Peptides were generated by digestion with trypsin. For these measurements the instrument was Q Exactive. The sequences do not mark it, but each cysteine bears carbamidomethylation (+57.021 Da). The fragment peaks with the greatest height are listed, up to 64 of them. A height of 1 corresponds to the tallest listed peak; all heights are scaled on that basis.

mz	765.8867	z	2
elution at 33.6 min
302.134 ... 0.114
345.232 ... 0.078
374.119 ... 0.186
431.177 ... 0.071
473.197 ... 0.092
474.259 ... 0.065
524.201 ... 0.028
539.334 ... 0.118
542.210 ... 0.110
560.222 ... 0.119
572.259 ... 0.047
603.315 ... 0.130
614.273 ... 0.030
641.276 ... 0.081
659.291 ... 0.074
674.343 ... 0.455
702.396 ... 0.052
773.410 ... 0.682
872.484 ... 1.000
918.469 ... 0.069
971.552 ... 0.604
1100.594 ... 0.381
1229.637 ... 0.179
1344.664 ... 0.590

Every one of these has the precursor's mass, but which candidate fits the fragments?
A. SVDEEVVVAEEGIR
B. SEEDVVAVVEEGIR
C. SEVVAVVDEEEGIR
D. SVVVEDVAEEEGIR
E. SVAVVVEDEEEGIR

Answer: A
Ion matches (b and y): 12 for A, 6 for B, 2 for C, 3 for D and 3 for E.

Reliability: 0.99
Annotated peaks: 603.32 -> y5; 674.34 -> y6; 773.41 -> y7; 872.48 -> y8; 971.55 -> y9; 1100.59 -> y10; 1229.64 -> y11; 1344.66 -> y12; 302.13 -> b3; 431.18 -> b4; 560.22 -> b5; 659.29 -> b6; 542.21 -> b5-H2O; 641.28 -> b6-H2O; 374.12 -> internal-DEE